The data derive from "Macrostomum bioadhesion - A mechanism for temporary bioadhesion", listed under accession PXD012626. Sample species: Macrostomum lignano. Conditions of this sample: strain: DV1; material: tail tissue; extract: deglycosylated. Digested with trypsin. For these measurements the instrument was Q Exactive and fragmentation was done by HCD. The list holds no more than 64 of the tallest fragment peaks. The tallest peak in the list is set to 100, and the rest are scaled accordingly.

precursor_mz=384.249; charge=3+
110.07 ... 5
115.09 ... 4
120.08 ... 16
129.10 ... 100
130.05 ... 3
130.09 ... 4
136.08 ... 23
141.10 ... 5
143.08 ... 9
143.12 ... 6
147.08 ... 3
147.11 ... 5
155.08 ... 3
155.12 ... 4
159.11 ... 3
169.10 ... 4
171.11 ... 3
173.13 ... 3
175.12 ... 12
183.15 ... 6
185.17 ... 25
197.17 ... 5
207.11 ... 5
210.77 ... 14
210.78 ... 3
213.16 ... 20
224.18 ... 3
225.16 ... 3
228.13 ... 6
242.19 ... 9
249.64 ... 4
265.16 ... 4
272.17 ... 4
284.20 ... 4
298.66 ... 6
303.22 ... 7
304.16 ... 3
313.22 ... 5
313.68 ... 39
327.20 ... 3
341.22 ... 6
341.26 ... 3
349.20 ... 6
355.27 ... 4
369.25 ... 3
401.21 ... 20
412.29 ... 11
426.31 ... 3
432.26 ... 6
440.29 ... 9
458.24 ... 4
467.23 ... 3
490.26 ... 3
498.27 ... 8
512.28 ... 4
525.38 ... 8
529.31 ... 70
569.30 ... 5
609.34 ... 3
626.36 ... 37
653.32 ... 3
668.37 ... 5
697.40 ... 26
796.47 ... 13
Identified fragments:
- y1, 147.11
- y2, 303.22
- y3, 432.26
- y4, 529.31
- y4²⁺, 265.16
- y5, 626.36
- y5²⁺, 313.68
- y6, 697.40
- y6²⁺, 349.20
- y7, 796.47
- b2, 242.19
- b3, 355.27
- b5, 525.38
- y1-H2O, 129.10
- y1-NH3, 130.09
- y4-NH3, 512.28
- y5-NH3, 609.34
- b2-H2O, 224.18
- b2-NH3, 225.16
- internal IVA, 284.20
- internal KIV, 341.26
- internal KIVA, 412.29
Candidate: IKIVAPPERK
Reliability: firm
Calculated mass: 1149.7234 Da
Bonds covered: 8 of 9
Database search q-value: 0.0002
Residues whose order the peaks leave open: I1-K2